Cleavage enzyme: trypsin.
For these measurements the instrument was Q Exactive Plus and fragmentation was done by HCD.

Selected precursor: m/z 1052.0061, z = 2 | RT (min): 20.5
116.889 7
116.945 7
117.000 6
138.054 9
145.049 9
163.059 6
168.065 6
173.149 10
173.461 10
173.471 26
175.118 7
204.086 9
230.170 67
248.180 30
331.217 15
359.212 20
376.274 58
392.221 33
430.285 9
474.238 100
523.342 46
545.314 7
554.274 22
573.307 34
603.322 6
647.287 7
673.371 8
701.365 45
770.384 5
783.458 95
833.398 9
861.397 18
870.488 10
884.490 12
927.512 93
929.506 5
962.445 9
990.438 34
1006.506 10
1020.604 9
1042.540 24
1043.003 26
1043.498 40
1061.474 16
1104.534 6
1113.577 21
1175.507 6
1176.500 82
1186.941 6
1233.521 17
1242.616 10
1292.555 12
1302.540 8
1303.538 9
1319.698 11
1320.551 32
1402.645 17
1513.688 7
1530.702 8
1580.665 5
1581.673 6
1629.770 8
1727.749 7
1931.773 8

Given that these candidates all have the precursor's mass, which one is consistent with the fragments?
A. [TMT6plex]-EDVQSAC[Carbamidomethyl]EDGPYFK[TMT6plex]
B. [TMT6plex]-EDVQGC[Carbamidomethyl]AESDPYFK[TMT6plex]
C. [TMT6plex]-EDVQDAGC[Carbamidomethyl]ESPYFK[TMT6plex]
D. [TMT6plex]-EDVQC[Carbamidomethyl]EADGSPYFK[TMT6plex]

[TMT6plex]-EDVQC[Carbamidomethyl]EADGSPYFK[TMT6plex], labeled D. A count of matched b and y ions gives 13 for A, 13 for B, 15 for C and 23 for D.

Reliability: 99%
Peak assignments: 230.17 [whole tag], 331.22 [a1], 359.21 [b1], 376.27 [y1], 474.24 [b2], 523.34 [y2], 545.31 [a3], 573.31 [b3], 673.37 [a4], 701.37 [b4], 783.46 [y4], 833.40 [a5], 861.40 [b5], 870.49 [y5], 927.51 [y6], 962.45 [a6], 990.44 [b6], 1042.54 [y7], 1043.00 [precursor-H2O 2+], 1043.50 [precursor-NH3 2+], 1061.47 [b7], 1113.58 [y8], 1176.50 [b8], 1233.52 [b9], 1242.62 [y9], 1292.56 [a10], 1302.54 [b10-H2O], 1303.54 [b10-NH3], 1320.55 [b10], 1402.65 [y10], 1513.69 [y11-NH3], 1530.70 [y11], 1580.67 [b12], 1581.67 [b12 iso1], 1629.77 [y12], 1727.75 [b13]